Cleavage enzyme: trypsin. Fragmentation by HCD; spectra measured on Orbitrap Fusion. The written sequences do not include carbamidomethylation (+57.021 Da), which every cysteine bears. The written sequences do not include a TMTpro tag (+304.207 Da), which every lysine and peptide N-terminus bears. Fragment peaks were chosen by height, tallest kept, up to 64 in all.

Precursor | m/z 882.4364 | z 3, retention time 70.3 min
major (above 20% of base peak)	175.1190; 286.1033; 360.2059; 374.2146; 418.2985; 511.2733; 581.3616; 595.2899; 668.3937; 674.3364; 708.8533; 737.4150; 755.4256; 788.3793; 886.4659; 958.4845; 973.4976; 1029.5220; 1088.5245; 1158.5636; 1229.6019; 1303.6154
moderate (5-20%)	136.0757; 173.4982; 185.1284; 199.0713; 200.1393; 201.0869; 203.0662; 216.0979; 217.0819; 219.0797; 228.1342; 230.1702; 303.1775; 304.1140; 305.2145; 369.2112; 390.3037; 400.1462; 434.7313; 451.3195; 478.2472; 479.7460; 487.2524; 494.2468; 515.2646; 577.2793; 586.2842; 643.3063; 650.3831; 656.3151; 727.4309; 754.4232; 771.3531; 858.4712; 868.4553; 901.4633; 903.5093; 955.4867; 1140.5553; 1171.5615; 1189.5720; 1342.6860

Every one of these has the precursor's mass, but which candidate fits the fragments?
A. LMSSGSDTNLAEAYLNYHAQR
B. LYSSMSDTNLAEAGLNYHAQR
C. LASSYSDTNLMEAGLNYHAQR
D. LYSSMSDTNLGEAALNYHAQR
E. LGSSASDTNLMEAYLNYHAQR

Answer B: LYSSMSDTNLAEAGLNYHAQR.

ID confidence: almost certain, 99%
Peak annotations: 175.12 y1, 303.18 y2, 374.21 y3, 511.27 y4, 674.34 y5, 788.38 y6, 901.46 y7, 958.48 y8, 479.75 y8++, 1029.52 y9, 515.26 y9++, 1158.56 y10, 1229.60 y11, 1342.69 y12, 418.30 b1, 581.36 b2, 668.39 b3, 755.43 b4, 886.47 b5, 973.50 b6, 1088.52 b7, 1189.57 b8, 1303.62 b9, 494.25 y4-NH3, 771.35 y6-NH3, 1140.56 y10-H2O, 650.38 b3-H2O, 737.42 b4-H2O, 868.46 b5-H2O, 955.49 b6-H2O, 1171.56 b8-H2O, 390.30 a1, 727.43 a4, 858.47 a5, 185.13 internal LA, 199.07 internal DT-H2O, 200.14 internal NL-CO, 201.09 internal AE, 203.07 internal SD, 216.10 internal TN, 217.08 internal DT, 219.08 internal SM, 228.13 internal NL, 286.10 internal SDT-H2O, 304.11 internal SDT, 136.08 Imm-Y, 305.21 whole tag